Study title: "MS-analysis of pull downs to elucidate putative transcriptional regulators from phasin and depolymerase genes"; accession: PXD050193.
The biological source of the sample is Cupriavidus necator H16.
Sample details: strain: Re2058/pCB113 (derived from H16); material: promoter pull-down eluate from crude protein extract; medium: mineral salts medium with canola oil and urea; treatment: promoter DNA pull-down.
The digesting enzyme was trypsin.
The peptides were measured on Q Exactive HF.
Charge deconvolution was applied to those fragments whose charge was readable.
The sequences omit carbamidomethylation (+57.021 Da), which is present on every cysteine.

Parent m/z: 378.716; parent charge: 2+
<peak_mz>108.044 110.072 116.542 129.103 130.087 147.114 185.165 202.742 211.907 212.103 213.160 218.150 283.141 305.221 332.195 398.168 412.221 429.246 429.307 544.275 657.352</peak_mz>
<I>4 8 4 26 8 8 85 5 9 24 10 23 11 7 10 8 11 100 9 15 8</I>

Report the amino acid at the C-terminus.
K, lysine.

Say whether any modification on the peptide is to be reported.
Nope.

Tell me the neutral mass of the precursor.
The neutral mass is 755.417 Da, from (m/z − 1.00728) × 2.

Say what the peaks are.
129.103 = y1-H2O+, 130.087 = y1-NH3+, 147.114 = y1+, 185.165 = a2+, 212.103 = internal PN, 213.160 = b2+, 218.150 = y2+, 283.141 = internal PNA, 332.195 = y3+, 398.168 = internal DPNA, 412.221 = y4-NH3+, 429.246 = y4+, 544.275 = y5+, 657.352 = y6+

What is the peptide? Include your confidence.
{"VLDPNAK": 0.99}

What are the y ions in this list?
y1, y2, y3, y4, y5 and y6.